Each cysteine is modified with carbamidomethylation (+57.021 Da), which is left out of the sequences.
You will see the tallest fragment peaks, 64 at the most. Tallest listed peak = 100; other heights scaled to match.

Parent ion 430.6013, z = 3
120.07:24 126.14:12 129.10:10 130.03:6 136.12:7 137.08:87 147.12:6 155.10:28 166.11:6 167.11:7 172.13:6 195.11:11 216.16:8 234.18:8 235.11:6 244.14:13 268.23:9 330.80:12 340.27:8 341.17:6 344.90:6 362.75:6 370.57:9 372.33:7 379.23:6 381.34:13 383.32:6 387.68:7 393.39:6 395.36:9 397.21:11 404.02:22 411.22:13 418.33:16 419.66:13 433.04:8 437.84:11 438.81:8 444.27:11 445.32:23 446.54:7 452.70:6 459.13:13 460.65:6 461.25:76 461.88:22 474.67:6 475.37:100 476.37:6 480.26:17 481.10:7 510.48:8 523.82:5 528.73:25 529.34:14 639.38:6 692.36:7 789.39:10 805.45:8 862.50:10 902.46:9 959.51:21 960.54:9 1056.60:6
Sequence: K(+8.01)PPPSK(+8.01)EELLK(+8.01) [99%]
PTMs: a heavy SILAC label on K1, a heavy SILAC label on K6 and a heavy SILAC label on K11; Chemical formula: C40[13C]18H100N8[15N]6O17; Monoisotopic mass: 1288.7817 Da; From protein: Eukaryotic translation initiation factor 4 gamma 2 (EIF4G2, P78344); Species: Homo sapiens; Precursor neutral mass: 1288.782 Da; Residues the ladder does not order: K1-P2, S5-K6
Annotated peaks: 137.08 (y1-H2O), 155.10 (y1), 166.11 (b3++), 216.16 (b2-H2O), 234.18 (b2), 268.23 (y2), 381.34 (y3), 411.22 (b4-NH3), 480.26 (y8++), 510.48 (y4), 528.73 (y9++), 639.38 (y5), 862.50 (y7), 959.51 (y8), 960.54 (y8 iso1), 1056.60 (y9)

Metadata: Sample origin: Homo sapiens. What were the spectra measured on? Orbitrap Fusion. Fragment m/z values are accurate only to about 0.5.